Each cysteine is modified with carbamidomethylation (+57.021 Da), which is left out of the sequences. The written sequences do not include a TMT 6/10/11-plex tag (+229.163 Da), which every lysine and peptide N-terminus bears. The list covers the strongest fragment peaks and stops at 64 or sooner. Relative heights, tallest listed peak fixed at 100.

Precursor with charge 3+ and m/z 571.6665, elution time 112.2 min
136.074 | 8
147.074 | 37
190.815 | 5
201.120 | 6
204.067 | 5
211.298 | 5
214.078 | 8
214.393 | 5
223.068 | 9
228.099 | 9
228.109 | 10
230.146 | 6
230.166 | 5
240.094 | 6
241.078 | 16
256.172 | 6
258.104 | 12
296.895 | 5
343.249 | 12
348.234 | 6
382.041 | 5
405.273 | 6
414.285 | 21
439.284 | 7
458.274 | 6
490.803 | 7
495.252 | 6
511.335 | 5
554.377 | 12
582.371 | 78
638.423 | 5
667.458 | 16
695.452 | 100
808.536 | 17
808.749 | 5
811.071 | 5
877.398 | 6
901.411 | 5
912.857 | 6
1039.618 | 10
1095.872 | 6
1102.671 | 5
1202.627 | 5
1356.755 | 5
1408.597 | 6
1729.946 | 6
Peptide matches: {"IAPALISSGISVVEQ": "99%"}
Modified residues: only the fixed ones; Molecular formula: C74[13C]4H134N17[15N]O24; Monoisotopic mass: 1711.9923 Da; Precursor error: -8.5 ppm; Species: Mus musculus; Cleavage: one end was not made by the enzyme; Stretches of unproven order: S7-G9, I10-E14
Ion assignments:
147.074 → y(1)+
201.120 → IS internal
230.166 → tag ion
258.104 → y(2)-H2O+
343.249 → b(1)+
414.285 → b(2)+
511.335 → b(3)+
554.377 → a(4)+
582.371 → b(4)+
667.458 → a(5)+
695.452 → b(5)+
808.536 → b(6)+
1039.618 → b(9)+

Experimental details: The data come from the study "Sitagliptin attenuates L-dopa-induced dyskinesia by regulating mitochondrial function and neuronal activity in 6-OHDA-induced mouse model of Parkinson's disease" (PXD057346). Sample source (organism): Mus musculus. Sample details: run type: fraction series; material: striatum; mixed conditions: vehicle + L-dopa and sitagliptin + L-dopa; fraction: fraction 11. Digestion was done with trypsin. For these measurements the instrument was Orbitrap Exploris 240 and fragmentation was done by HCD.